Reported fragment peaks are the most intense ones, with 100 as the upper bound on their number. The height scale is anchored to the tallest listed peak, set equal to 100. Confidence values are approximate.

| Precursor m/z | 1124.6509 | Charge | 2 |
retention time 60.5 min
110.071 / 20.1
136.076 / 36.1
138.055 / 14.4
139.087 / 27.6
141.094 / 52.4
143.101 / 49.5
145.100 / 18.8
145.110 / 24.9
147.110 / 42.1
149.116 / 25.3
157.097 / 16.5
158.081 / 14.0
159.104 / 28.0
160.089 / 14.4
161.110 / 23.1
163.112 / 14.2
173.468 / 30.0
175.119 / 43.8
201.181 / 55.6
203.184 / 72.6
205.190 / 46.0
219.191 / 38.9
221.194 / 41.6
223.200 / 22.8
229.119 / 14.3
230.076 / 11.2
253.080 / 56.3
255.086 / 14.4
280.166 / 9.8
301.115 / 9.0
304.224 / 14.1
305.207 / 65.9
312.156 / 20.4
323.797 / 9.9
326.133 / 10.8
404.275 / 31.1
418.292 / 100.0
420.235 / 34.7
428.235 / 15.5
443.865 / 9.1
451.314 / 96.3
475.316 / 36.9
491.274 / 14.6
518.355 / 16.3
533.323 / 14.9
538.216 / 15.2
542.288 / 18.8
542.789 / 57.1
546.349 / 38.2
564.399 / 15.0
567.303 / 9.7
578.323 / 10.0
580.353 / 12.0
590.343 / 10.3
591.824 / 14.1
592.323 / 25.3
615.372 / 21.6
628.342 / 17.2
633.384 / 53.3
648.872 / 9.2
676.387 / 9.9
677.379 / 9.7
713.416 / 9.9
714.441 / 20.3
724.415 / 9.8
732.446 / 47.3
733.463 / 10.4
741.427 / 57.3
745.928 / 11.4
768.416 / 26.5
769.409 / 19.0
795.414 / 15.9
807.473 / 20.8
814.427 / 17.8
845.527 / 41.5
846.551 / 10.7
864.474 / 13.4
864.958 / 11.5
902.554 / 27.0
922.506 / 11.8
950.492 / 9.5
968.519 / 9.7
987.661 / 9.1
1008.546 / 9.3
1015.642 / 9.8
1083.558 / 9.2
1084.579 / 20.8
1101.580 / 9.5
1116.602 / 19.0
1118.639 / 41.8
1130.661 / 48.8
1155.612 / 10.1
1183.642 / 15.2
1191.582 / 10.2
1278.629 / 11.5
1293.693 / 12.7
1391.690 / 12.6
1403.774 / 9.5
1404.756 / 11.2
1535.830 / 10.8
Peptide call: (itraq8)-LGASVIGIDPVDENIK(itraq8)
How sure: high, 99%
Modifications: an iTRAQ 8-plex tag on the N-terminus and an iTRAQ 8-plex tag on K16
Formula: C86[13C]14H170N24[15N]2O31
Calculated mass: 2247.2936 Da
Precursor mass error: -2.8 ppm
Matched intensity: 28%
Cleavages seen: 13 of 15
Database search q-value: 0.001
Peak identities: 418.29 b(1) | 451.31 y(1) | 475.32 b(2) | 518.36 a(3) | 546.35 b(3) | 564.40 y(2) | 615.37 b(4)-H2O | 633.38 b(4) | 714.44 b(5)-H2O | 732.45 b(5) | 807.47 y(4) | 845.53 b(6) | 902.55 b(7) | 922.51 y(5) | 1015.64 b(8) | 1101.58 y(7)-NH3 | 1118.64 y(7) | 1130.66 b(9) | 1403.77 y(10)

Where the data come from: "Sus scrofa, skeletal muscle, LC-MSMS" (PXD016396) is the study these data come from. Taxonomy: Sus scrofa domesticus. Recorded for this sample: run type: fraction series; strain: Duroc x Landrace x Large White crossbred; material: longissimus dorsi skeletal muscle; multiplexed diets: control (1.31% lysine), lysine deficiency (0.83% lysine), lysine rescue, pooled reference; fraction: 12. The digest was prepared with trypsin. Precursors were fragmented using HCD; instrument: Orbitrap Fusion.